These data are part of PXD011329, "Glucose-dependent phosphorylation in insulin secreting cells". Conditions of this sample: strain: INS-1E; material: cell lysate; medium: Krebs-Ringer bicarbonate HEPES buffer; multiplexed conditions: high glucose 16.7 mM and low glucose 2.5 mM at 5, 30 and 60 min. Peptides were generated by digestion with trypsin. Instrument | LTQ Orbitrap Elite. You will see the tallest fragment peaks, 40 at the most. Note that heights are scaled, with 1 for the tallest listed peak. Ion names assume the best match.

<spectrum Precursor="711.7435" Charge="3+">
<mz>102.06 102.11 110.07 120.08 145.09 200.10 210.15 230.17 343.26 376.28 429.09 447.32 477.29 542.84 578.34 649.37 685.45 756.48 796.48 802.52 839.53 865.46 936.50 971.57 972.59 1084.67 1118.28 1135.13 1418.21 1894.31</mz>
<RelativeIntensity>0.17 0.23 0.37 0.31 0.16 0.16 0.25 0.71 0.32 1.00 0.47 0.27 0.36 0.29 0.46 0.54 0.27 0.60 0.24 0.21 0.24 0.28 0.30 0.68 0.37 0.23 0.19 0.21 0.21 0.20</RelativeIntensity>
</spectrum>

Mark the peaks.
y1 376.28, tag ion 230.17, b7 971.57, b5 756.48, y4 649.37, y3 578.34, b1 343.26, y7 936.50, y6 865.46, b4 685.45, b6-H2O 839.53, b8 1084.67

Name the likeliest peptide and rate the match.
(+229.16)-LQTLATNLLASEASDK(+229.16) (prob. 0.99)

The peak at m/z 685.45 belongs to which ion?
The ion b4 gives the peak at m/z 685.45; it corresponds to the first 4 residues (LQTL), charge 1+.

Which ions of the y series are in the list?
y1, y3, y4, y6 and y7.

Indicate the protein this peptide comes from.
WD repeat-containing protein 7 (Wdr7, Q9ERH3), residues 648 to 663.

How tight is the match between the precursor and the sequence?
That is an error of -0.4 ppm, since the calculated m/z is 711.7438.